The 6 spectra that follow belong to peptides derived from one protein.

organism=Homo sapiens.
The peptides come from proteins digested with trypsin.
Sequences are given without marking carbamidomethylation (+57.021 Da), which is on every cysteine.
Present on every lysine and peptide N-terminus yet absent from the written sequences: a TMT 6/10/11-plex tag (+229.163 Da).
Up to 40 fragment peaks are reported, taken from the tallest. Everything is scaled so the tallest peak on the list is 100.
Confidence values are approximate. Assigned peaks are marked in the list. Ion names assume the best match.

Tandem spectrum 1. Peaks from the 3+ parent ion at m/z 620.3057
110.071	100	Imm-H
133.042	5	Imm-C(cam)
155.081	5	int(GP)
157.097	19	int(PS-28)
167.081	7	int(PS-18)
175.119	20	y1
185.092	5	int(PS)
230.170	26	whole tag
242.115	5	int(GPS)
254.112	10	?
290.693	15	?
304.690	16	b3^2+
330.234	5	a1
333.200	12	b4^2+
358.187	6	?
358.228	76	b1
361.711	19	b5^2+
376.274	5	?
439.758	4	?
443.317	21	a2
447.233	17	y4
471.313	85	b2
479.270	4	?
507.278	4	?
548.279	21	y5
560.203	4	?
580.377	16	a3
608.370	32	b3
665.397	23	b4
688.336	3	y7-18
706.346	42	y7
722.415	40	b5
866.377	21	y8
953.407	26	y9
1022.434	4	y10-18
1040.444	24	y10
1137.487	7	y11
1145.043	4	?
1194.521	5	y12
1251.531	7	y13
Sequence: QLHGGPSSCSATGTNR
Match probability: 0.99

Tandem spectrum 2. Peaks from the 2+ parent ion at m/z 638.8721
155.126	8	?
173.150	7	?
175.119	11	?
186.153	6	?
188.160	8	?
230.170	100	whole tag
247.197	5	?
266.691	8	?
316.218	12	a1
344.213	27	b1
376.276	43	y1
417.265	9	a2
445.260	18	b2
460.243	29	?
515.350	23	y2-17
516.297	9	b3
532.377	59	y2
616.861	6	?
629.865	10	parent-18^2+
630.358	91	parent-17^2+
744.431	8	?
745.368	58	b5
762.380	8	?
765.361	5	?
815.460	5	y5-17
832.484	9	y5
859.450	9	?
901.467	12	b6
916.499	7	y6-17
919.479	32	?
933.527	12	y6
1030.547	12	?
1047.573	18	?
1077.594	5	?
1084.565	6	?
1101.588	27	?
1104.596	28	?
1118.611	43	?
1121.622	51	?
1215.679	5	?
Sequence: NTANDRK
Match probability: 0.95

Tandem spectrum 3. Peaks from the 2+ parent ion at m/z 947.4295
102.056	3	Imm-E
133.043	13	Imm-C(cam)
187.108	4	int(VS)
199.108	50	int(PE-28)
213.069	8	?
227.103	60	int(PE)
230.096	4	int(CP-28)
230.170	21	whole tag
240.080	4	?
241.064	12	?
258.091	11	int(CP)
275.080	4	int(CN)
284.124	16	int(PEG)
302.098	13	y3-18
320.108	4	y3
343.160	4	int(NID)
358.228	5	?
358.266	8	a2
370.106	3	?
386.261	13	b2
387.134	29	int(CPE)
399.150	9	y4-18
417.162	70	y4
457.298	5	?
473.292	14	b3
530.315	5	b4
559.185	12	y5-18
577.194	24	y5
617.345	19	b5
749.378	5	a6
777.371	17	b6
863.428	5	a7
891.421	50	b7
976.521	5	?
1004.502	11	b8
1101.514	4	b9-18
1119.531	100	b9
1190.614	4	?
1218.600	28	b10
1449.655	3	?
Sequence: GVSGSCNIDVVCPEGD
Match probability: 0.99

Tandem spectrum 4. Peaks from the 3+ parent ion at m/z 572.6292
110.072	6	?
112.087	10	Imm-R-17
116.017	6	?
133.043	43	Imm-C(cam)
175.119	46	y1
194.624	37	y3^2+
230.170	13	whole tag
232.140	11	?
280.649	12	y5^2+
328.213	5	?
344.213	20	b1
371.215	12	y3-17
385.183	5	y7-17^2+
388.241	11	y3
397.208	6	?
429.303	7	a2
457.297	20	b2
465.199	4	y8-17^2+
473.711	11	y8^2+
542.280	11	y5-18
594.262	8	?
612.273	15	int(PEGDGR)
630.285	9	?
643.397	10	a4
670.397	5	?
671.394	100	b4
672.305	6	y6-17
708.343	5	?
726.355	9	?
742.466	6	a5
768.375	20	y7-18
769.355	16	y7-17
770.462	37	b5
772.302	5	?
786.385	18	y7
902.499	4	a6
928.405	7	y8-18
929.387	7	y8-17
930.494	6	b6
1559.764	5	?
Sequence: NIDVVCPEGDGRR
Match probability: 0.99

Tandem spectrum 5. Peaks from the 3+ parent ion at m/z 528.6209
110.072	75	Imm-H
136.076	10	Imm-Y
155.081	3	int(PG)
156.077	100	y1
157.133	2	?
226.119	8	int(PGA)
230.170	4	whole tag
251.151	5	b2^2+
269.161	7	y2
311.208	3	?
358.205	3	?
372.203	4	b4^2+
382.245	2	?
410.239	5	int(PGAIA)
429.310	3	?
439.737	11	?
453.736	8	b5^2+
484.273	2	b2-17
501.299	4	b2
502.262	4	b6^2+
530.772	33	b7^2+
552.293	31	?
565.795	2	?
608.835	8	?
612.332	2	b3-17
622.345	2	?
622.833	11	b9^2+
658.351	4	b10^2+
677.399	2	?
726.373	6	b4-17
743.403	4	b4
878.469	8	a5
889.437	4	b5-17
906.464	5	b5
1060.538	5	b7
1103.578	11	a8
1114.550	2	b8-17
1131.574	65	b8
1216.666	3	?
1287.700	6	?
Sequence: RDQNYPGAIAIH
Match probability: 0.99

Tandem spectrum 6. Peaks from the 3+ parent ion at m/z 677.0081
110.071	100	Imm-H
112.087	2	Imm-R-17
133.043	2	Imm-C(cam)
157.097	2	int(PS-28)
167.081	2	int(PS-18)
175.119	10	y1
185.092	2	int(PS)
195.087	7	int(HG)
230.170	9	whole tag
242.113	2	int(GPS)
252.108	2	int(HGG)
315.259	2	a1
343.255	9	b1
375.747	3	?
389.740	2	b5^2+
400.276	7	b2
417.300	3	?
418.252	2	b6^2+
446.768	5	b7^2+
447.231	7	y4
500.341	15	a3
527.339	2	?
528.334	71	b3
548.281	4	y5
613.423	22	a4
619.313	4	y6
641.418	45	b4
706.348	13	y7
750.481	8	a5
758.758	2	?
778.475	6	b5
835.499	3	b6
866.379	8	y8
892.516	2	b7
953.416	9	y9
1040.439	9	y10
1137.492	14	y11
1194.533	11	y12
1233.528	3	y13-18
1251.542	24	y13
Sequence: LGQLHGGPSSCSATGTNR
Match probability: 0.99

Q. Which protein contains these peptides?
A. Protease 1 (P15636, Achromobacter lyticus).

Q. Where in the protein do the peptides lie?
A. GVSGSCNIDVVCPEGD (206-221), NIDVVCPEGDGRR (212-224), NTANDRK (248-254), RDQNYPGAIAIH (342-353), LGQLHGGPSSCSATGTNR (411-428), QLHGGPSSCSATGTNR (413-428).

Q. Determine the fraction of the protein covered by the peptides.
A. Coverage: 56 of 653 residues, 9%.